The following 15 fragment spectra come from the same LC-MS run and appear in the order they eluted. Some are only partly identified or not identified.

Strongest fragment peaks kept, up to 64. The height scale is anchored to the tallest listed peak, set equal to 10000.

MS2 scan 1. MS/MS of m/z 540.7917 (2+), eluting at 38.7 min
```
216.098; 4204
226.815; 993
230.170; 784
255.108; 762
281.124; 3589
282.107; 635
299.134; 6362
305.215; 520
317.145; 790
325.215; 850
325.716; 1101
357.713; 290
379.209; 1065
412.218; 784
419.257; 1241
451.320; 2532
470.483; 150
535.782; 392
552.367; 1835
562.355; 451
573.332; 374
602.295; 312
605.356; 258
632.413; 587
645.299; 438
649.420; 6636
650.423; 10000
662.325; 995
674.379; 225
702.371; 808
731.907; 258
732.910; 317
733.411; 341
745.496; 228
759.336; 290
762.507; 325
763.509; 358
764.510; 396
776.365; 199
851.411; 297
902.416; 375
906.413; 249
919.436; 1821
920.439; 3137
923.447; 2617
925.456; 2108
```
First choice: unassigned

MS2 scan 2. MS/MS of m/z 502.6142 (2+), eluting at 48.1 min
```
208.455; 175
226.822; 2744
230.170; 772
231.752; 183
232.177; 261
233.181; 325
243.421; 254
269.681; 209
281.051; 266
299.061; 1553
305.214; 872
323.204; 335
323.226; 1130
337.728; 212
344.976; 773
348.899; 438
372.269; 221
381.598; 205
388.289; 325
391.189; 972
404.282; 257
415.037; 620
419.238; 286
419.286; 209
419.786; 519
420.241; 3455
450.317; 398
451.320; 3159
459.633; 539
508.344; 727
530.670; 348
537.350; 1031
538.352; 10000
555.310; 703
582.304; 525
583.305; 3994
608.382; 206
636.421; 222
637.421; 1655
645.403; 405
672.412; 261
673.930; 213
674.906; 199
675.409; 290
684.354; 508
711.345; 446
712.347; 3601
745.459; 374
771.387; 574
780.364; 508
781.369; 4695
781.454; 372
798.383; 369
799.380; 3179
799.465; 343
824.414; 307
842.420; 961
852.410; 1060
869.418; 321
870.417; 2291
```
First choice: no peptide assigned

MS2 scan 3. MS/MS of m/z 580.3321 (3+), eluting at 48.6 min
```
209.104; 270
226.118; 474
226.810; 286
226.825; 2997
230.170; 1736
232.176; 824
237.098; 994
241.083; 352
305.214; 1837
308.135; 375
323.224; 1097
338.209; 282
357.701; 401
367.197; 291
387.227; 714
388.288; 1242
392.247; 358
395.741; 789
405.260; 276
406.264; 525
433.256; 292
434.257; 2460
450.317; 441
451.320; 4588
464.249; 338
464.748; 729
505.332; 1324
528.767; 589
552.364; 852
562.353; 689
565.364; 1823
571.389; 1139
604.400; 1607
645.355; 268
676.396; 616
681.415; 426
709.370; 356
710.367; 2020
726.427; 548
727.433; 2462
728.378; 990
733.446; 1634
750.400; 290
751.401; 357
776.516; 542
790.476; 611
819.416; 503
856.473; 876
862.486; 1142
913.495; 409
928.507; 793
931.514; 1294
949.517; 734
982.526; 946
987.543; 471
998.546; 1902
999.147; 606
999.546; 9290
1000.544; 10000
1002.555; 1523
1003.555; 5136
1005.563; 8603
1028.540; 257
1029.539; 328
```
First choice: (+304.21)-SIVEESPQNK(+304.21) [0.99]
Explained intensity: 21%
Source protein: Uncharacterized protein (Bd0956, Q6MPA3)
Position in protein: 242-251
Matched peaks:
- intact tag, 305.214
- y4-17^2, 387.227
- b1, 392.247
- y4^2, 395.741
- y1, 451.320
- b2, 505.332
- y2, 565.364
- b3, 604.400
- y3-17, 676.396
- b4, 733.446
- y4, 790.476
- b5, 862.486
- b6-18, 931.514
- b6, 949.517

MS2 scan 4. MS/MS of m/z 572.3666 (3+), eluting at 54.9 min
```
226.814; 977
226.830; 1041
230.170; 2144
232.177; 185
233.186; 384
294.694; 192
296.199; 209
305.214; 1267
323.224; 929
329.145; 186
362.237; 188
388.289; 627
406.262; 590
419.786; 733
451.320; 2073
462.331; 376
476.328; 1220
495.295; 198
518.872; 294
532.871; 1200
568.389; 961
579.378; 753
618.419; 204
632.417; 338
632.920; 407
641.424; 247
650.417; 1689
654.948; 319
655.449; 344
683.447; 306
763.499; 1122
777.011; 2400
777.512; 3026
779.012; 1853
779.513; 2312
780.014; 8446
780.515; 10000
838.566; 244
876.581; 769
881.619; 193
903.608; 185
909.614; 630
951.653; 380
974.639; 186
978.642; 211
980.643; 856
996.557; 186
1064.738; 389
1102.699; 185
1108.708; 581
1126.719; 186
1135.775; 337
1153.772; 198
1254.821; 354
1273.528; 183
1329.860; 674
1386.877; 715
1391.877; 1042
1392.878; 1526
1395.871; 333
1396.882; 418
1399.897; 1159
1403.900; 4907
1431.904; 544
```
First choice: unidentified
Part of the spectrum fits: (+304.21)-TK(+304.21)LLAQK(+304.21) (3+, m/z 572.05): y1 451.320, y2 579.378, y3 650.417, y4 763.499, b2 838.566, y5 876.581, b3 951.653, b4 1064.738, b5 1135.775

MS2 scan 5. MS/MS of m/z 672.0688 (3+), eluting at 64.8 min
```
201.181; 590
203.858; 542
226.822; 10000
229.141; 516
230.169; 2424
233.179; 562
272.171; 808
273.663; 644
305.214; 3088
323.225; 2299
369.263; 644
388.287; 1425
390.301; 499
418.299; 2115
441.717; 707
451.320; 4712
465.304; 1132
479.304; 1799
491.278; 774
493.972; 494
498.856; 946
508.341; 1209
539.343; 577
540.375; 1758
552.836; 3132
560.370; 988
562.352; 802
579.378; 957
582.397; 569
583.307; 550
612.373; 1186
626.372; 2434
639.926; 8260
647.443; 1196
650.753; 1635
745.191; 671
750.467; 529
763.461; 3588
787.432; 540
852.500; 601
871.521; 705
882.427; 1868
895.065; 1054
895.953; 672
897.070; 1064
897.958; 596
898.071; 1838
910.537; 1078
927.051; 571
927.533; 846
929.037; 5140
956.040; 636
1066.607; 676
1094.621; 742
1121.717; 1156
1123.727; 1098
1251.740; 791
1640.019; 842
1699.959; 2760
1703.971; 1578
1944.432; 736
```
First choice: (+304.21)-K(+304.21)GYFFPSQK(+304.21) [0.90]
Explained intensity: 24%
Source protein: Uncharacterized protein (Bd2072, Q6MLE0)
Position in protein: 461-469
Matched peaks:
- intact tag, 305.214
- b1^2, 369.263
- y1, 451.320
- b3^2, 479.304
- b4^2, 552.836
- y2-17, 562.352
- y2, 579.378
- b5^2, 626.372
- y4, 763.461
- y5, 910.537
- b5, 1251.740

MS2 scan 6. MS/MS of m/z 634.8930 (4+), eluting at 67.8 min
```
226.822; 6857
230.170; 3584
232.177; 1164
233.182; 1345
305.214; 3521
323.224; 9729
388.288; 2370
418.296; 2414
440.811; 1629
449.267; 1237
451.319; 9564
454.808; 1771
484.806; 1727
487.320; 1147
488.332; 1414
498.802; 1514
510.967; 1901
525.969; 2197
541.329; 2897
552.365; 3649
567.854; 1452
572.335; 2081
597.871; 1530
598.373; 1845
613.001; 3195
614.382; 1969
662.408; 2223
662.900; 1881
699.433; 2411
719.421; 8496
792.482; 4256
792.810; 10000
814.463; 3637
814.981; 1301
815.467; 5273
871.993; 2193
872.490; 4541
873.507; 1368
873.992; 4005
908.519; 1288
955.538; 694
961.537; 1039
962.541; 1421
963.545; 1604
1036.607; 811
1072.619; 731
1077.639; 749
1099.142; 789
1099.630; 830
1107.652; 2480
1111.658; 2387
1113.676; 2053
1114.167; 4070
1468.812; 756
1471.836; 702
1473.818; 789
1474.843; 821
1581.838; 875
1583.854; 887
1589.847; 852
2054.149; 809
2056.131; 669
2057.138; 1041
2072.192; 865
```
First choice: unknown

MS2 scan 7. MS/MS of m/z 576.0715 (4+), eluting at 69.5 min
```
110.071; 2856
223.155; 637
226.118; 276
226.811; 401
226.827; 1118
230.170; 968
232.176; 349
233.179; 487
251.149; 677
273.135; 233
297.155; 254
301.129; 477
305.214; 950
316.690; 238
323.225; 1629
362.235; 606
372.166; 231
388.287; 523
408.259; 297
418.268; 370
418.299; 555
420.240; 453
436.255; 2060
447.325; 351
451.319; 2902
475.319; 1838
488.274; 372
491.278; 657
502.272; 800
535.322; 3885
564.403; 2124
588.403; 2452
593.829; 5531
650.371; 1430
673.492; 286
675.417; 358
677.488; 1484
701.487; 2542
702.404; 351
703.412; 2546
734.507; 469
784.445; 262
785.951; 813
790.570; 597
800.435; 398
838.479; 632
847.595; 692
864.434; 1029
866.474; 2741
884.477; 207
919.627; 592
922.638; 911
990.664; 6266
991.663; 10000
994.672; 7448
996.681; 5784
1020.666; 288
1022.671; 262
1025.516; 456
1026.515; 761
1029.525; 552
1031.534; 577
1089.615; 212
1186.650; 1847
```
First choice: unidentified

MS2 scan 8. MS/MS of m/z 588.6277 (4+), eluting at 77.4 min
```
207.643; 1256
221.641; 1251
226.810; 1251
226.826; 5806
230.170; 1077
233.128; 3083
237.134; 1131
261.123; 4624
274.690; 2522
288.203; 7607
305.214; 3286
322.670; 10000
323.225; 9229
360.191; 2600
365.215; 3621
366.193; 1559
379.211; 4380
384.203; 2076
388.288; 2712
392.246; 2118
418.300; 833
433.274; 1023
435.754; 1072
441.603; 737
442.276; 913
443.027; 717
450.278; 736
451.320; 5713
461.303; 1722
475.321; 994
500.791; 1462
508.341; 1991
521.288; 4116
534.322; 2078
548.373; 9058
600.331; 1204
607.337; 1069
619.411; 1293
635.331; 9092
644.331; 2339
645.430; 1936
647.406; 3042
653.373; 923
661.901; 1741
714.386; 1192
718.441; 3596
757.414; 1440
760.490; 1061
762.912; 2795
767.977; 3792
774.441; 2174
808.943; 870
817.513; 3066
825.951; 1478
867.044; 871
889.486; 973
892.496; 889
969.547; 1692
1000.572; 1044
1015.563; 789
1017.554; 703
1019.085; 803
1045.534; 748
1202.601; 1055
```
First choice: unassigned

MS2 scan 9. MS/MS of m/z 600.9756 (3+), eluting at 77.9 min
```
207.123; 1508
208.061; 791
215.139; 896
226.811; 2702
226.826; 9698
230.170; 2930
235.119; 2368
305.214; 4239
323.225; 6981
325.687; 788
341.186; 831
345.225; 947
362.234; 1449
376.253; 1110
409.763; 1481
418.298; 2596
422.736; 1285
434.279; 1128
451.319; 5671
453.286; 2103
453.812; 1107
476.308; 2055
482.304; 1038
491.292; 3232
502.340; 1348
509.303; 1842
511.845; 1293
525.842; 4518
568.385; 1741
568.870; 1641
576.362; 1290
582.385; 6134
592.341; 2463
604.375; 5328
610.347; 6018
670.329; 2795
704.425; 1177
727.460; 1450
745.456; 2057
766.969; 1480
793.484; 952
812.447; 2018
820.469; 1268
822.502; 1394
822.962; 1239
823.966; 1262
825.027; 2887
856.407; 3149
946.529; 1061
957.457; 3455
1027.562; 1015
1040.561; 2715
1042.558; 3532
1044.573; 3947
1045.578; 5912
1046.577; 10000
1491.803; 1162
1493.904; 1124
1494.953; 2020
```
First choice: (+304.21)-GFTPHTWSFFGGR [0.85]
Explained intensity: 20%
Source protein: Uncharacterized protein (Bd1448, Q6MN17)
Position in protein: 609-621
Matched peaks:
- intact tag, 305.214
- b1, 362.234
- b5^2, 422.736
- b2-18, 491.292
- b2, 509.303
- b3-18, 592.341
- b3, 610.347
- y6, 670.329
- y7, 856.407
- y8, 957.457

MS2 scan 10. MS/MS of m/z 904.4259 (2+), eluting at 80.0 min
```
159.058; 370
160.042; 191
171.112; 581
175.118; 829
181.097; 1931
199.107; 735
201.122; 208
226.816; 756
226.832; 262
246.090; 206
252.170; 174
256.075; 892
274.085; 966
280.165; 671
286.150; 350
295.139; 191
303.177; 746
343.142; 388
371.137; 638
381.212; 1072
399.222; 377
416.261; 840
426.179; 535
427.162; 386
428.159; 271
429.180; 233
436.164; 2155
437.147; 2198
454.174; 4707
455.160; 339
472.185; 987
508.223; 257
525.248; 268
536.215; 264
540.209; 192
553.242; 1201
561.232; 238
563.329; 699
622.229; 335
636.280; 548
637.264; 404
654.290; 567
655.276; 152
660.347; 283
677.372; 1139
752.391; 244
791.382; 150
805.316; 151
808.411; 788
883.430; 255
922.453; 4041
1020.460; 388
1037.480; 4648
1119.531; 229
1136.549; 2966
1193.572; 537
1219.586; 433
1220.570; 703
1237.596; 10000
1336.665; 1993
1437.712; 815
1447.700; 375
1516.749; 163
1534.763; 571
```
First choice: none found

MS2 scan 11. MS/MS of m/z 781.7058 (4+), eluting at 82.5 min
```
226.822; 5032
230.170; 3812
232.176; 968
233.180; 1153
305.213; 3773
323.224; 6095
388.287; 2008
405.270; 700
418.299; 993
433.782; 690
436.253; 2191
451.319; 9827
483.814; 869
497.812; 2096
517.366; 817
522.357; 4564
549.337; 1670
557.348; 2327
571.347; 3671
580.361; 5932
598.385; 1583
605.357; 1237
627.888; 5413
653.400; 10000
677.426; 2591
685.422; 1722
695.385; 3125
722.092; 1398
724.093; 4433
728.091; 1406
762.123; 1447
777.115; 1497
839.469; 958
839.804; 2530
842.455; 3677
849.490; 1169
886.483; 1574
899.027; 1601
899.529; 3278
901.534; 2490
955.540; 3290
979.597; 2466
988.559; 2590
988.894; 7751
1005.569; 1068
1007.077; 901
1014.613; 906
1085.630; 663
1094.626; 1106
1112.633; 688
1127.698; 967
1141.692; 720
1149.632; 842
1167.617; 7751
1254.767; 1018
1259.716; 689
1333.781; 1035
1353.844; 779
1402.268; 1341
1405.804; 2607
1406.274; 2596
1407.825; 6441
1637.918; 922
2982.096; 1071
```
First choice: unassigned

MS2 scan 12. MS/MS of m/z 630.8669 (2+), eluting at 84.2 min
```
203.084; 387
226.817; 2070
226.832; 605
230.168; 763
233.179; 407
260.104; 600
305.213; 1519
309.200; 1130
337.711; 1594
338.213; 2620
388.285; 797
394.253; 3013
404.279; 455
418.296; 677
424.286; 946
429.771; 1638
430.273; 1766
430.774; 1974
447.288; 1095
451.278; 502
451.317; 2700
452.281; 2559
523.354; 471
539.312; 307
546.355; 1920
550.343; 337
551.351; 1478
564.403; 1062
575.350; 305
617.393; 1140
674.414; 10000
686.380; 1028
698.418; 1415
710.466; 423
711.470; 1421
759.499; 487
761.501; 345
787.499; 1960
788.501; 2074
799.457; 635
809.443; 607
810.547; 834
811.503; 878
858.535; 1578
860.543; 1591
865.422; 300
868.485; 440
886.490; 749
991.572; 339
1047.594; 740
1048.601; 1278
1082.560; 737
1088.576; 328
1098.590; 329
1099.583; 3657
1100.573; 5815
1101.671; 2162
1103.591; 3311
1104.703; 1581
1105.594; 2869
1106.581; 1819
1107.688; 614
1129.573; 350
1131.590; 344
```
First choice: (+304.21)-FSFLSLSR [0.55]
Matched peaks:
- intact tag, 305.213
- a1, 424.286
- b1, 452.281
- b2, 539.312
- y5, 575.350
- b3, 686.380
- b4, 799.457
- y7, 809.443
- b5-18, 868.485
- b5, 886.490

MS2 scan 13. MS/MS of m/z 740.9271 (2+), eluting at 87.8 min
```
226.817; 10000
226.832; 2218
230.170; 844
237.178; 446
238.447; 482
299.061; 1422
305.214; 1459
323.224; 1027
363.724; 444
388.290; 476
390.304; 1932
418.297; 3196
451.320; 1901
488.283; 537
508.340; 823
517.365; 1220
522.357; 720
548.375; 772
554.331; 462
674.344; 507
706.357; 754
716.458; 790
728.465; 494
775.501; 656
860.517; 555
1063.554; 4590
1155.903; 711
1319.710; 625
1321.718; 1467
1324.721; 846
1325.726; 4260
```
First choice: unknown

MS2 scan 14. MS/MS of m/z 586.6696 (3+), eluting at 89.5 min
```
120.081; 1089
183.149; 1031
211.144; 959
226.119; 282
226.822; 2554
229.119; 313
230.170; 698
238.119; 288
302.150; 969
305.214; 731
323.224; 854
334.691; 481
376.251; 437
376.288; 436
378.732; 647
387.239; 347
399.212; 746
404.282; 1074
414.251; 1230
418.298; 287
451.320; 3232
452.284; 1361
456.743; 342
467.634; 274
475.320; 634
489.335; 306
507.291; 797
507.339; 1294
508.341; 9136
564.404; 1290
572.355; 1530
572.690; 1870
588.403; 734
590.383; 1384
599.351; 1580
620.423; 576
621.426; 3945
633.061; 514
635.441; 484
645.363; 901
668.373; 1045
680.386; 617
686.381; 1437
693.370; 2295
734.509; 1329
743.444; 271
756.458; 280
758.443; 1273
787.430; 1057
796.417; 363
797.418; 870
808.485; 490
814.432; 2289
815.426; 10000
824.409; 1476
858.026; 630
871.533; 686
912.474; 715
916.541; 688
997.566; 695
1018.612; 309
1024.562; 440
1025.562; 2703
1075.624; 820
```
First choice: (+304.21)-AMWMIDAALK(+304.21) [0.90]
Explained intensity: 14%
Source protein: Adventurous gliding motility protein U (agmU, Q6MMZ1)
Position in protein: 1058-1067
Matched peaks:
- intact tag, 305.214
- b1, 376.251
- y1, 451.320
- b2, 507.291
- y2, 564.404
- y3, 635.441
- b3, 693.370
- a4, 796.417
- b4, 824.409

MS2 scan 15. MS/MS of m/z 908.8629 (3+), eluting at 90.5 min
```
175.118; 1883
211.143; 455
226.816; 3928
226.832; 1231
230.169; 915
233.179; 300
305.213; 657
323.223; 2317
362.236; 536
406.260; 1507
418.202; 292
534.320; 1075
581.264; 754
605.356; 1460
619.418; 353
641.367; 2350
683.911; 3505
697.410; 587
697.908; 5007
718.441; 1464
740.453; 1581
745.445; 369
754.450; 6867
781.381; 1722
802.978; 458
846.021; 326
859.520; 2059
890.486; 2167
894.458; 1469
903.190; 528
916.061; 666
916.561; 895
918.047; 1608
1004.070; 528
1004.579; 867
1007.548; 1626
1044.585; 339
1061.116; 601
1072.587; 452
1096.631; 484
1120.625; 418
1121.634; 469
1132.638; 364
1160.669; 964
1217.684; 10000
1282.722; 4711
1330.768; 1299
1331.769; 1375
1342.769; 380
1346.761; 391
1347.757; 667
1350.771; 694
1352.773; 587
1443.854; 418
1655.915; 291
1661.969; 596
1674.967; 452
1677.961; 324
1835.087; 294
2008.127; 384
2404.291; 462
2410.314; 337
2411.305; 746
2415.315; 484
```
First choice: no peptide assigned

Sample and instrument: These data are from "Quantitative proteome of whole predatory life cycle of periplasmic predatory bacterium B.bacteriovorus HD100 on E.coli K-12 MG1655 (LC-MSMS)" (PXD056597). Sample organism: Bdellovibrio bacteriovorus HD100. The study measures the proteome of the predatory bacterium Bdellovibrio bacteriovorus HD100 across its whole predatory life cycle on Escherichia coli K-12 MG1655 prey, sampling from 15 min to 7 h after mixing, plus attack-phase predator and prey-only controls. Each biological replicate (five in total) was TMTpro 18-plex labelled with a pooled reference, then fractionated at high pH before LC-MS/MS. Conditions of this sample: strain: HD100 and K-12 MG1655; material: cell pellet; genotype: wild type; medium: Ca/HEPES buffer. Peptides were generated by digestion with trypsin. Data acquired on Orbitrap Fusion Lumos.